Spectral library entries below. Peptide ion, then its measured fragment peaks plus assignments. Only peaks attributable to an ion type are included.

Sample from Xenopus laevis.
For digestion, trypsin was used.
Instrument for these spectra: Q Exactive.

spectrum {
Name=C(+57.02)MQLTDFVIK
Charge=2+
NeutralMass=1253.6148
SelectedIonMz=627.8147
       mass/charge relative abundance         assignment
========================================================
           101.071                 47             imm. Q
           104.053                 13             imm. M
           120.081                100             imm. F
           129.102                 62            y_1-H2O
           130.086                 43            y_1-NH3
           133.043                 68                a_1
           147.113                 65                y_1
           260.197                 42                y_2
           264.083                 90                a_2
           292.080                 48                b_2
           359.266                 21                y_3
           364.149                 27       internal TDF
           402.127                  9            b_3-H2O
           403.110                 10            b_3-NH3
           420.137                 57                b_3
           463.217                 23      internal TDFV
           506.333                 27                y_4
           621.360                  7                y_5
           722.408                 20                y_6
           835.489                 13                y_7
           946.529                  8            y_8-NH3
}
Posterior probability: 0.99

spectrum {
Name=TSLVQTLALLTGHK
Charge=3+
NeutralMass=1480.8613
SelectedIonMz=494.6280
       mass/charge relative abundance         assignment
========================================================
           110.072                 61             imm. H
           129.102                 45            y_1-H2O
           130.086                 30            y_1-NH3
           147.113                 52                y_1
           161.092                100                a_2
           171.076                 12            b_2-H2O
           189.086                 36                b_2
           266.160                 25            y_2-H2O
           284.158                 46            b_3-H2O
           296.134                 14       internal TGH
           302.170                 10                b_3
           341.190                 24                y_3
           442.240                 48                y_4
           555.327                 45                y_5
           668.406                 41                y_6
           739.438                 55                y_7
           852.525                 12                y_8
           953.569                 14                y_9
}
Posterior probability: 0.99